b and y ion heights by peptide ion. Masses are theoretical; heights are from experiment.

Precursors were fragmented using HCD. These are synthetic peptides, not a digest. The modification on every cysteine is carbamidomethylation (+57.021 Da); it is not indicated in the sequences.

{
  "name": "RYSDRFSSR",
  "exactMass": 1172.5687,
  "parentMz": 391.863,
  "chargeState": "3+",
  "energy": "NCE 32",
  "peak_list": [
  {"peak_mz": 175.1190, "y": 67, "ann": "y1"},
  {"peak_mz": 262.1510, "y": 21, "ann": "y2"},
  {"peak_mz": 320.1717, "y": 21, "ann": "b2"},
  {"peak_mz": 326.6799, "y": 81, "ann": "y5++"},
  {"peak_mz": 339.6695, "y": 23, "ann": "b5++"},
  {"peak_mz": 349.1830, "y": 100, "ann": "y3"},
  {"peak_mz": 384.1934, "y": 5, "ann": "y6++"},
  {"peak_mz": 407.2037, "y": 26, "ann": "b3"},
  {"peak_mz": 427.7094, "y": 21, "ann": "y7++"},
  {"peak_mz": 456.7198, "y": 7, "ann": "b7++"},
  {"peak_mz": 496.2514, "y": 79, "ann": "y4"},
  {"peak_mz": 500.2358, "y": 21, "ann": "b8++"},
  {"peak_mz": 509.2411, "y": 81, "ann": "y8++"},
  {"peak_mz": 522.2307, "y": 95, "ann": "b4"}
]
}

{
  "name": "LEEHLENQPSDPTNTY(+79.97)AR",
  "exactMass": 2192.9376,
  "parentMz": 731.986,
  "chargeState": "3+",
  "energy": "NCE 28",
  "peak_list": [
  {"peak_mz": 175.1190, "y": 2, "ann": "y1"},
  {"peak_mz": 243.1339, "y": 6, "ann": "b2"},
  {"peak_mz": 246.1561, "y": 4, "ann": "y2"},
  {"peak_mz": 433.2061, "y": 6, "ann": "b7++"},
  {"peak_mz": 451.6920, "y": 70, "ann": "y7++"},
  {"peak_mz": 489.1857, "y": 6, "ann": "y3"},
  {"peak_mz": 497.2354, "y": 17, "ann": "b8++"},
  {"peak_mz": 509.2354, "y": 10, "ann": "b4"},
  {"peak_mz": 545.7618, "y": 4, "ann": "b9++"},
  {"peak_mz": 589.2778, "y": 1, "ann": "b10++"},
  {"peak_mz": 590.2334, "y": 14, "ann": "y4"},
  {"peak_mz": 601.2479, "y": 43, "ann": "y10++"},
  {"peak_mz": 622.3195, "y": 13, "ann": "b5"},
  {"peak_mz": 646.7913, "y": 4, "ann": "b11++"},
  {"peak_mz": 704.2763, "y": 27, "ann": "y5"},
  {"peak_mz": 751.3621, "y": 20, "ann": "b6"},
  {"peak_mz": 805.3240, "y": 19, "ann": "y6"},
  {"peak_mz": 865.4050, "y": 18, "ann": "b7"},
  {"peak_mz": 902.3768, "y": 100, "ann": "y7"},
  {"peak_mz": 993.4636, "y": 79, "ann": "b8"},
  {"peak_mz": 1017.4037, "y": 22, "ann": "y8"},
  {"peak_mz": 1104.4358, "y": 13, "ann": "y9"},
  {"peak_mz": 1177.5483, "y": 3, "ann": "b10"},
  {"peak_mz": 1201.4885, "y": 19, "ann": "y10"},
  {"peak_mz": 1292.5753, "y": 23, "ann": "b11"}
]
}

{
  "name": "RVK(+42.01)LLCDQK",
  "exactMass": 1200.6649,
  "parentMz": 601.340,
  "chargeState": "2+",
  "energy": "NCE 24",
  "peak_list": [
  {"peak_mz": 147.1128, "y": 13, "ann": "y1"},
  {"peak_mz": 256.1768, "y": 1, "ann": "b2"},
  {"peak_mz": 275.1714, "y": 49, "ann": "y2"},
  {"peak_mz": 326.7289, "y": 2, "ann": "b5++"},
  {"peak_mz": 390.1983, "y": 4, "ann": "y3"},
  {"peak_mz": 426.2823, "y": 2, "ann": "b3"},
  {"peak_mz": 464.2577, "y": 2, "ann": "b7++"},
  {"peak_mz": 539.3664, "y": 6, "ann": "b4"},
  {"peak_mz": 550.2290, "y": 6, "ann": "y4"},
  {"peak_mz": 652.4504, "y": 19, "ann": "b5"},
  {"peak_mz": 663.3130, "y": 2, "ann": "y5"},
  {"peak_mz": 812.4811, "y": 10, "ann": "b6"},
  {"peak_mz": 927.5081, "y": 100, "ann": "b7"},
  {"peak_mz": 1055.5667, "y": 22, "ann": "b8"}
]
}

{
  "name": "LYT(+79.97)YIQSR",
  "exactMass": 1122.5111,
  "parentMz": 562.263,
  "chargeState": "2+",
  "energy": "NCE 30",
  "peak_list": [
  {"peak_mz": 175.1190, "y": 9, "ann": "y1"},
  {"peak_mz": 252.1505, "y": 2, "ann": "y4++"},
  {"peak_mz": 262.1510, "y": 21, "ann": "y2"},
  {"peak_mz": 277.1547, "y": 42, "ann": "b2"},
  {"peak_mz": 333.6821, "y": 6, "ann": "y5++"},
  {"peak_mz": 390.2096, "y": 63, "ann": "y3"},
  {"peak_mz": 458.1687, "y": 25, "ann": "b3"},
  {"peak_mz": 503.2936, "y": 100, "ann": "y4"},
  {"peak_mz": 505.7208, "y": 10, "ann": "y7++"},
  {"peak_mz": 621.2320, "y": 2, "ann": "b4"},
  {"peak_mz": 666.3569, "y": 93, "ann": "y5"},
  {"peak_mz": 734.3161, "y": 1, "ann": "b5"},
  {"peak_mz": 847.3710, "y": 28, "ann": "y6"},
  {"peak_mz": 1010.4343, "y": 12, "ann": "y7"}
]
}

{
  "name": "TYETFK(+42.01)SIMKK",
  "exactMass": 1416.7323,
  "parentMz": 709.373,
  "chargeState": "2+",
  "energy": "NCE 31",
  "peak_list": [
  {"peak_mz": 147.1128, "y": 18, "ann": "y1"},
  {"peak_mz": 265.1183, "y": 70, "ann": "b2"},
  {"peak_mz": 275.2078, "y": 20, "ann": "y2"},
  {"peak_mz": 394.1609, "y": 19, "ann": "b3"},
  {"peak_mz": 406.2483, "y": 22, "ann": "y3"},
  {"peak_mz": 462.2728, "y": 5, "ann": "y7++"},
  {"peak_mz": 495.2086, "y": 6, "ann": "b4"},
  {"peak_mz": 512.7966, "y": 13, "ann": "y8++"},
  {"peak_mz": 519.3323, "y": 10, "ann": "y4"},
  {"peak_mz": 577.3179, "y": 26, "ann": "y9++"},
  {"peak_mz": 606.3643, "y": 33, "ann": "y5"},
  {"peak_mz": 658.8496, "y": 21, "ann": "y10++"},
  {"peak_mz": 776.4698, "y": 34, "ann": "y6"},
  {"peak_mz": 923.5383, "y": 45, "ann": "y7"},
  {"peak_mz": 1024.5859, "y": 79, "ann": "y8"},
  {"peak_mz": 1153.6285, "y": 100, "ann": "y9"},
  {"peak_mz": 1316.6919, "y": 4, "ann": "y10"}
]
}

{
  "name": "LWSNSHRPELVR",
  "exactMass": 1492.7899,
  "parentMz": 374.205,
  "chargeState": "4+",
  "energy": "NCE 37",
  "peak_list": [
  {"peak_mz": 175.1190, "y": 81, "ann": "y1"},
  {"peak_mz": 257.1608, "y": 9, "ann": "y6+++"},
  {"peak_mz": 274.1874, "y": 14, "ann": "y2"},
  {"peak_mz": 300.1707, "y": 2, "ann": "b2"},
  {"peak_mz": 302.8471, "y": 6, "ann": "y7+++"},
  {"peak_mz": 307.1870, "y": 7, "ann": "y5++"},
  {"peak_mz": 331.8578, "y": 2, "ann": "y8+++"},
  {"peak_mz": 385.2376, "y": 25, "ann": "y6++"},
  {"peak_mz": 387.2027, "y": 1, "ann": "b3"},
  {"peak_mz": 387.2714, "y": 33, "ann": "y3"},
  {"peak_mz": 440.5667, "y": 1, "ann": "b11+++"},
  {"peak_mz": 453.7670, "y": 32, "ann": "y7++"},
  {"peak_mz": 497.2831, "y": 37, "ann": "y8++"},
  {"peak_mz": 516.3140, "y": 12, "ann": "y4"},
  {"peak_mz": 554.3045, "y": 30, "ann": "y9++"},
  {"peak_mz": 597.8206, "y": 73, "ann": "y10++"},
  {"peak_mz": 613.3668, "y": 100, "ann": "y5"},
  {"peak_mz": 993.5588, "y": 4, "ann": "y8"}
]
}

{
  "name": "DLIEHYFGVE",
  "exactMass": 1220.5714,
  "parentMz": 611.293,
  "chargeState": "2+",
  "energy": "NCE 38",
  "peak_list": [
  {"peak_mz": 148.0604, "y": 100, "ann": "y1"},
  {"peak_mz": 229.1183, "y": 22, "ann": "b2"},
  {"peak_mz": 247.1288, "y": 11, "ann": "y2"},
  {"peak_mz": 342.2024, "y": 7, "ann": "b3"},
  {"peak_mz": 451.2187, "y": 1, "ann": "y4"},
  {"peak_mz": 471.2449, "y": 5, "ann": "b4"},
  {"peak_mz": 608.3038, "y": 42, "ann": "b5"},
  {"peak_mz": 614.2820, "y": 1, "ann": "y5"},
  {"peak_mz": 751.3409, "y": 3, "ann": "y6"},
  {"peak_mz": 771.3672, "y": 26, "ann": "b6"},
  {"peak_mz": 880.3835, "y": 1, "ann": "y7"},
  {"peak_mz": 918.4356, "y": 9, "ann": "b7"},
  {"peak_mz": 975.4570, "y": 24, "ann": "b8"},
  {"peak_mz": 993.4677, "y": 2, "ann": "y8"}
]
}

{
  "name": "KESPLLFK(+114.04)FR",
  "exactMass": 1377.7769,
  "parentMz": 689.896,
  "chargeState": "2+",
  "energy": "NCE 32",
  "peak_list": [
  {"peak_mz": 175.1190, "y": 11, "ann": "y1"},
  {"peak_mz": 258.1448, "y": 13, "ann": "b2"},
  {"peak_mz": 322.1874, "y": 7, "ann": "y2"},
  {"peak_mz": 345.1768, "y": 18, "ann": "b3"},
  {"peak_mz": 517.8109, "y": 12, "ann": "y7++"},
  {"peak_mz": 561.3269, "y": 8, "ann": "y8++"},
  {"peak_mz": 564.3253, "y": 14, "ann": "y3"},
  {"peak_mz": 668.3978, "y": 5, "ann": "b6"},
  {"peak_mz": 711.3937, "y": 53, "ann": "y4"},
  {"peak_mz": 815.4662, "y": 5, "ann": "b7"},
  {"peak_mz": 824.4777, "y": 39, "ann": "y5"},
  {"peak_mz": 937.5618, "y": 14, "ann": "y6"},
  {"peak_mz": 1034.6145, "y": 97, "ann": "y7"},
  {"peak_mz": 1121.6466, "y": 100, "ann": "y8"},
  {"peak_mz": 1250.6892, "y": 53, "ann": "y9"}
]
}

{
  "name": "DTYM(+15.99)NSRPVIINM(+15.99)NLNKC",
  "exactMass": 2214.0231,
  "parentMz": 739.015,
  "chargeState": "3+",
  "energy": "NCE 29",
  "peak_list": [
  {"peak_mz": 179.0485, "y": 100, "ann": "y1"},
  {"peak_mz": 217.0819, "y": 48, "ann": "b2"},
  {"peak_mz": 307.1435, "y": 54, "ann": "y2"},
  {"peak_mz": 380.1452, "y": 20, "ann": "b3"},
  {"peak_mz": 398.1780, "y": 4, "ann": "y6++"},
  {"peak_mz": 421.1864, "y": 56, "ann": "y3"},
  {"peak_mz": 442.6820, "y": 20, "ann": "b7++"},
  {"peak_mz": 455.1995, "y": 17, "ann": "y7++"},
  {"peak_mz": 491.2084, "y": 15, "ann": "b8++"},
  {"peak_mz": 511.7415, "y": 9, "ann": "y8++"},
  {"peak_mz": 527.1806, "y": 13, "ann": "b4"},
  {"peak_mz": 534.2704, "y": 24, "ann": "y4"},
  {"peak_mz": 540.7426, "y": 30, "ann": "b9++"},
  {"peak_mz": 597.2846, "y": 22, "ann": "b10++"},
  {"peak_mz": 648.3134, "y": 35, "ann": "y5"},
  {"peak_mz": 653.8267, "y": 6, "ann": "b11++"},
  {"peak_mz": 666.3441, "y": 6, "ann": "y11++"},
  {"peak_mz": 710.8481, "y": 4, "ann": "b12++"},
  {"peak_mz": 744.3947, "y": 9, "ann": "y12++"},
  {"peak_mz": 784.3658, "y": 13, "ann": "b13++"},
  {"peak_mz": 787.9107, "y": 24, "ann": "y13++"},
  {"peak_mz": 795.3488, "y": 26, "ann": "y6"},
  {"peak_mz": 844.9322, "y": 65, "ann": "y14++"},
  {"peak_mz": 884.3567, "y": 33, "ann": "b7"},
  {"peak_mz": 909.3917, "y": 78, "ann": "y7"},
  {"peak_mz": 918.4499, "y": 59, "ann": "y15++"},
  {"peak_mz": 999.9816, "y": 35, "ann": "y16++"},
  {"peak_mz": 1022.4758, "y": 37, "ann": "y8"},
  {"peak_mz": 1080.4779, "y": 39, "ann": "b9"},
  {"peak_mz": 1135.5598, "y": 13, "ann": "y9"},
  {"peak_mz": 1193.5619, "y": 52, "ann": "b10"},
  {"peak_mz": 1306.6460, "y": 15, "ann": "b11"},
  {"peak_mz": 1331.6810, "y": 6, "ann": "y11"}
]
}

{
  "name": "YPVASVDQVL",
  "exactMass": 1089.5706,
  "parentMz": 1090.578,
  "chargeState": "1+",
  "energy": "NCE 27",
  "peak_list": [
  {"peak_mz": 261.1234, "y": 5, "ann": "b2"},
  {"peak_mz": 359.2289, "y": 2, "ann": "y3"},
  {"peak_mz": 360.1918, "y": 10, "ann": "b3"},
  {"peak_mz": 431.2289, "y": 20, "ann": "b4"},
  {"peak_mz": 474.2558, "y": 2, "ann": "y4"},
  {"peak_mz": 518.2609, "y": 17, "ann": "b5"},
  {"peak_mz": 617.3293, "y": 30, "ann": "b6"},
  {"peak_mz": 660.3563, "y": 6, "ann": "y6"},
  {"peak_mz": 731.3934, "y": 13, "ann": "y7"},
  {"peak_mz": 732.3563, "y": 56, "ann": "b7"},
  {"peak_mz": 830.4618, "y": 2, "ann": "y8"},
  {"peak_mz": 860.4149, "y": 59, "ann": "b8"},
  {"peak_mz": 927.5146, "y": 8, "ann": "y9"},
  {"peak_mz": 959.4833, "y": 100, "ann": "b9"}
]
}

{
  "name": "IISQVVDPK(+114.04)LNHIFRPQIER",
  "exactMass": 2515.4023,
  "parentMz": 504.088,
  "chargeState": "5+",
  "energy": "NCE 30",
  "peak_list": [
  {"peak_mz": 175.1190, "y": 3, "ann": "y1"},
  {"peak_mz": 227.1754, "y": 7, "ann": "b2"},
  {"peak_mz": 399.2280, "y": 1, "ann": "y9+++"},
  {"peak_mz": 437.2423, "y": 2, "ann": "y10+++"},
  {"peak_mz": 442.2660, "y": 4, "ann": "b4"},
  {"peak_mz": 473.2669, "y": 8, "ann": "y7++"},
  {"peak_mz": 529.8089, "y": 6, "ann": "y8++"},
  {"peak_mz": 541.3344, "y": 5, "ann": "b5"},
  {"peak_mz": 545.3042, "y": 1, "ann": "y4"},
  {"peak_mz": 547.8138, "y": 2, "ann": "b9++"},
  {"peak_mz": 555.6497, "y": 4, "ann": "y12+++"},
  {"peak_mz": 588.0005, "y": 100, "ann": "y13+++"},
  {"peak_mz": 598.3384, "y": 5, "ann": "y9++"},
  {"peak_mz": 626.3428, "y": 32, "ann": "y14+++"},
  {"peak_mz": 642.3569, "y": 3, "ann": "y5"},
  {"peak_mz": 655.3598, "y": 10, "ann": "y10++"},
  {"peak_mz": 659.3657, "y": 13, "ann": "y15+++"},
  {"peak_mz": 692.3885, "y": 5, "ann": "y16+++"},
  {"peak_mz": 711.9019, "y": 14, "ann": "y11++"},
  {"peak_mz": 764.0853, "y": 2, "ann": "y18+++"},
  {"peak_mz": 832.9708, "y": 5, "ann": "y12++"},
  {"peak_mz": 881.4972, "y": 25, "ann": "y13++"},
  {"peak_mz": 939.0107, "y": 11, "ann": "y14++"},
  {"peak_mz": 988.5449, "y": 3, "ann": "y15++"},
  {"peak_mz": 1038.0791, "y": 2, "ann": "y16++"}
]
}

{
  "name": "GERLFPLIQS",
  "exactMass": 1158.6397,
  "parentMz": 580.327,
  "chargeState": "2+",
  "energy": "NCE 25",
  "peak_list": [
  {"peak_mz": 106.0499, "y": 1, "ann": "y1"},
  {"peak_mz": 234.1084, "y": 35, "ann": "y2"},
  {"peak_mz": 347.1925, "y": 5, "ann": "y3"},
  {"peak_mz": 350.6925, "y": 6, "ann": "b6++"},
  {"peak_mz": 407.2345, "y": 13, "ann": "b7++"},
  {"peak_mz": 456.2565, "y": 1, "ann": "b4"},
  {"peak_mz": 463.7766, "y": 29, "ann": "b8++"},
  {"peak_mz": 527.8058, "y": 22, "ann": "b9++"},
  {"peak_mz": 557.3293, "y": 14, "ann": "y5"},
  {"peak_mz": 603.3250, "y": 30, "ann": "b5"},
  {"peak_mz": 700.3777, "y": 2, "ann": "b6"},
  {"peak_mz": 704.3978, "y": 1, "ann": "y6"},
  {"peak_mz": 813.4617, "y": 60, "ann": "b7"},
  {"peak_mz": 926.5458, "y": 100, "ann": "b8"},
  {"peak_mz": 1054.6044, "y": 2, "ann": "b9"}
]
}